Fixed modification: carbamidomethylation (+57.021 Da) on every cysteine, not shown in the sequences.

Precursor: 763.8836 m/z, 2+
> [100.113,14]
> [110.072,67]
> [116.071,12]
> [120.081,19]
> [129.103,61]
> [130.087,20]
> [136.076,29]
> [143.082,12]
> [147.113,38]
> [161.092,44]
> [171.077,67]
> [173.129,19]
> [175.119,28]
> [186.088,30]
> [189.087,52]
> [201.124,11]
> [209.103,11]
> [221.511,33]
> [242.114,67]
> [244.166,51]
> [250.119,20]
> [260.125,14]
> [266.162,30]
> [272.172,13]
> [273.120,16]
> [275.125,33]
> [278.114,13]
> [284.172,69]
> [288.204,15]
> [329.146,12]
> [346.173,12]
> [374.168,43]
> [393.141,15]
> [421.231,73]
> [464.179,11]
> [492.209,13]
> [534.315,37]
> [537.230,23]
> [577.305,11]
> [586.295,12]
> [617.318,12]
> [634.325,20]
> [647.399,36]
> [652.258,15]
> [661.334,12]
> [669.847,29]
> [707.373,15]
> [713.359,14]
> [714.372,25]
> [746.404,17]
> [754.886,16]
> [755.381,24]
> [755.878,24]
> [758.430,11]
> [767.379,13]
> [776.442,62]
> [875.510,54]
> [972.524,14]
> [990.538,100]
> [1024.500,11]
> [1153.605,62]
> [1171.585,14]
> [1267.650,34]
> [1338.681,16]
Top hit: TSANYDVELLHHK
ID confidence: 99%
Modified residues: none; Calculated monoisotopic mass: 1525.7525 Da; Mass error: +0.1 ppm; Share of listed intensity explained: 80%; Bonds covered: 12 of 12; Protein: Integrator complex subunit 13 (INTS13, Q9NVM9); Observed mass: 1525.753 Da
Fragment assignments:
> [100.113,14] = unassigned
> [110.072,67] = immonium H
> [116.071,12] = unassigned
> [120.081,19] = unassigned
> [129.103,61] = y1-H2O
> [130.087,20] = y1-NH3
> [136.076,29] = immonium Y
> [143.082,12] = unassigned
> [147.113,38] = y1
> [161.092,44] = a2
> [171.077,67] = b2-H2O
> [173.129,19] = unassigned
> [175.119,28] = unassigned
> [186.088,30] = AN internal
> [189.087,52] = b2
> [201.124,11] = unassigned
> [209.103,11] = unassigned
> [221.511,33] = unassigned
> [242.114,67] = b3-H2O
> [244.166,51] = unassigned
> [250.119,20] = NY-CO internal
> [260.125,14] = b3
> [266.162,30] = y2-H2O
> [272.172,13] = unassigned
> [273.120,16] = SAN internal
> [275.125,33] = HH internal
> [278.114,13] = NY internal
> [284.172,69] = y2
> [288.204,15] = unassigned
> [329.146,12] = unassigned
> [346.173,12] = a4
> [374.168,43] = b4
> [393.141,15] = NYD internal
> [421.231,73] = y3
> [464.179,11] = ANYD internal
> [492.209,13] = NYDV internal
> [534.315,37] = y4
> [537.230,23] = b5
> [577.305,11] = y9++
> [586.295,12] = unassigned
> [617.318,12] = unassigned
> [634.325,20] = y10++
> [647.399,36] = y5
> [652.258,15] = b6
> [661.334,12] = y11-NH3++
> [669.847,29] = y11++
> [707.373,15] = unassigned
> [713.359,14] = y12++
> [714.372,25] = unassigned
> [746.404,17] = unassigned
> [754.886,16] = precursor-H2O++
> [755.381,24] = precursor-H2O++ 13C
> [755.878,24] = precursor-H2O++ 13C2
> [758.430,11] = y6-H2O
> [767.379,13] = unassigned
> [776.442,62] = y6
> [875.510,54] = y7
> [972.524,14] = y8-H2O
> [990.538,100] = y8
> [1024.500,11] = unassigned
> [1153.605,62] = y9
> [1171.585,14] = unassigned
> [1267.650,34] = y10
> [1338.681,16] = y11

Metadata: In terms of species, the sample is from Homo sapiens. Recorded for this sample: material: bladder tissue; method: LC-MS/MS, Q Exactive HF. Note that fragmentation was by HCD.